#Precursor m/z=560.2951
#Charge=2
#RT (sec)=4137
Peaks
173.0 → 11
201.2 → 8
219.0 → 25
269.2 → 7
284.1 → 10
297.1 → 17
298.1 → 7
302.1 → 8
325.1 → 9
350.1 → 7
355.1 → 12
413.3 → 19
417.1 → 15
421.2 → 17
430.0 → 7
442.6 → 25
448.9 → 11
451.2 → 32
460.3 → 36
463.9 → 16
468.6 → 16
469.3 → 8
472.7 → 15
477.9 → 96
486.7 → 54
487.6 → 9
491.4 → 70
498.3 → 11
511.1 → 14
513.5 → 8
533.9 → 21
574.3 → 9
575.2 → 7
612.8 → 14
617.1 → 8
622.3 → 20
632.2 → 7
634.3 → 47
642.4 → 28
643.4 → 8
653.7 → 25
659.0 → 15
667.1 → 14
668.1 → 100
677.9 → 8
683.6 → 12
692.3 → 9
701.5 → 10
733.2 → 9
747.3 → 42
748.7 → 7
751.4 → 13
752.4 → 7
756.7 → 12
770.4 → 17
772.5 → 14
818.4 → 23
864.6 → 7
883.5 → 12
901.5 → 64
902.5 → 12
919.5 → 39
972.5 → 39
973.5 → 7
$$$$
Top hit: SLTALRQMAE
How sure: confident, 99%
Lower-ranked matches: nothing close
Chemical formula: C46H82N14O16S
Error: +0.2 ppm
Bonds covered: 8 of 9
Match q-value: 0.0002
Species: Schizosaccharomyces pombe
Neutral mass: 1118.576 Da
Stretches of unproven order: S1-L2
Fragment ions:
ion	m/z
b_2	201.2
y_2	219.0
b_3-H2O	284.1
b_3	302.1
y_3	350.1
b_4-H2O	355.1
b_8(2+) or y_8-H2O(2+)	451.2
y_8(2+)	460.3
b_9(2+)	486.7
y_5	634.3
b_6	642.4
b_6 isotope	643.4
y_6	747.3
b_7	770.4
y_7	818.4
b_8-H2O	883.5
b_8	901.5
b_8 isotope	902.5
y_8	919.5
b_9	972.5
b_9 isotope	973.5

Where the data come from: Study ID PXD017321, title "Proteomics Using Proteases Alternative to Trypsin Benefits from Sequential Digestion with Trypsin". Sample from Schizosaccharomyces pombe OY26. Experimental condition: strain: oy26; material: whole cell lysate; extract: in-gel digest with GluC. Protease: Glu-C. Acquisition details: instrument LTQ Orbitrap Elite, fragmentation CID. MS2 resolution: low (0.5 m/z tolerance).